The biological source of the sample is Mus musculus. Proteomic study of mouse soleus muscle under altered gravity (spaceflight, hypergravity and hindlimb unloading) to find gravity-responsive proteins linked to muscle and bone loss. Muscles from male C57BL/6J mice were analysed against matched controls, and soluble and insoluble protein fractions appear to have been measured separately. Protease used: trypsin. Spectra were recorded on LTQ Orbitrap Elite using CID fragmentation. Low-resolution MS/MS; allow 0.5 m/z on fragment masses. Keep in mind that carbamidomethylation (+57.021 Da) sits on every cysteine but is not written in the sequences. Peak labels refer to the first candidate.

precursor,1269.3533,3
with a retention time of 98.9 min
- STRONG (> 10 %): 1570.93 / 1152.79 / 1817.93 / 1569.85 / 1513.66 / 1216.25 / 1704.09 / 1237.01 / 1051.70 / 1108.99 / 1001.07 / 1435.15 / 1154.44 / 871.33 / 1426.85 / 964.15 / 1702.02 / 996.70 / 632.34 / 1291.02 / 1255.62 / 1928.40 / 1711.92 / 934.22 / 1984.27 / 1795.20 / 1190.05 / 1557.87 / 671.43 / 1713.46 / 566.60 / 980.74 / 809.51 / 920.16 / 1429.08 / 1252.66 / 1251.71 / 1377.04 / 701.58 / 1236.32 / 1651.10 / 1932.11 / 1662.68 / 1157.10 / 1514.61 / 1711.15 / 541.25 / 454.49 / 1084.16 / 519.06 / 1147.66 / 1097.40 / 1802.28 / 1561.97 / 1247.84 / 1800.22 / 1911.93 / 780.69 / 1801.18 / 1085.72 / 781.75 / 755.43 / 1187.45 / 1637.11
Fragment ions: no ion series assigned
Shortlist: no confident match